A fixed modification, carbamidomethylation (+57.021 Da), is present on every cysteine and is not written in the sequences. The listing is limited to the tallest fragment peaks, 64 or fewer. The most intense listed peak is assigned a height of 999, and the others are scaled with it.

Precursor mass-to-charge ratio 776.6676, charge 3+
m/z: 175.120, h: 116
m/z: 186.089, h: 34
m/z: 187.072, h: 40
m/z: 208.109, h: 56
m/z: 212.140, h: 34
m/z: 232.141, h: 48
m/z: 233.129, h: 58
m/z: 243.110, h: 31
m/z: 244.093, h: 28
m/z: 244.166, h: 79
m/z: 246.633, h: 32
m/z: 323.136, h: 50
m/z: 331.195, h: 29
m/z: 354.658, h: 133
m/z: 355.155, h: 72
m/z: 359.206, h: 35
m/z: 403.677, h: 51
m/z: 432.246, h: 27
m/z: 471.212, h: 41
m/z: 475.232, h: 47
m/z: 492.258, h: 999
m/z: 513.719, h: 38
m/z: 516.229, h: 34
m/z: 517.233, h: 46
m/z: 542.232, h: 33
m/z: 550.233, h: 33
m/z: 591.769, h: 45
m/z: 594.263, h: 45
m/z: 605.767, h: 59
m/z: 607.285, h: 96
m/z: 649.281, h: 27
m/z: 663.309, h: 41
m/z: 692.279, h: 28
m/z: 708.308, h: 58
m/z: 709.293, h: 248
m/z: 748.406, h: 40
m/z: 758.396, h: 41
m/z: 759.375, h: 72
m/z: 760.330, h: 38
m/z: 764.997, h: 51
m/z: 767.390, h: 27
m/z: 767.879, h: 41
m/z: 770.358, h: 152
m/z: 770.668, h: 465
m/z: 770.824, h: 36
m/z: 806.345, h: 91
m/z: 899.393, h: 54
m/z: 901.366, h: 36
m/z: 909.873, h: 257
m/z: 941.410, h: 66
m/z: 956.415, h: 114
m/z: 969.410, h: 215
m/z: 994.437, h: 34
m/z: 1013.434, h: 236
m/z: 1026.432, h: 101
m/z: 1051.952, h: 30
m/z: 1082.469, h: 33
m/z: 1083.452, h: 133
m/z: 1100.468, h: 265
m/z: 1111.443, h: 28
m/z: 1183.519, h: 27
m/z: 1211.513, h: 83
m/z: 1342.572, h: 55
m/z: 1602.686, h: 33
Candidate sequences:
1. QPDNRDPYGGQSGGEYDPYGR (almost certain, 99%)
Modifications: none
Molecular formula: C98H138N30O37
Theoretical neutral mass: 2326.9839 Da
Precursor error: -1.3 ppm
Bond coverage: 11 of 20
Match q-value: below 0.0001
Neutral mass: 2326.981 Da
Order not fixed by the main ion series: Q1-P2, N4-D6, P7-Y8, G9-S12, E15-Y16, P18-Y19
Explained peaks:
y1	175.120
int GQ	186.089
int GE	187.072
b2-H2O	208.109
y2	232.141
int GGQ	243.110
int GGE	244.093
y4 2+	246.633
b3-H2O	323.136
b6-H2O 2+	354.658
b7-NH3 2+	403.677
y4-NH3	475.232
y4	492.258
b9-NH3 2+	513.719
b10-NH3 2+	542.232
b5-NH3	594.263
b11-H2O 2+	605.767
y5	607.285
b12-H2O 2+	649.281
b6-H2O	708.308
b6-NH3	709.293
prec-H2O 3+	770.668
b15-H2O 2+	770.824
b7-NH3	806.345
y7	899.393
b17-H2O 2+	909.873
y8	956.415
b8-NH3	969.410
y18 2+	994.437
y9	1013.434
b9-NH3	1026.432
y19 2+	1051.952
b10-H2O	1082.469
b10-NH3	1083.452
b11-NH3	1211.513
y13	1342.572
y15	1602.686

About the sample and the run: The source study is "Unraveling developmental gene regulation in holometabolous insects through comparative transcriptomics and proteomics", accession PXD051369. Source species: Bombyx mori. Conditions of this sample: material: whole animal; time: pupa, day 3 post-pupation; stage: pupa. The digest was prepared with trypsin. For these measurements the instrument was Orbitrap Exploris 480 and fragmentation was done by HCD.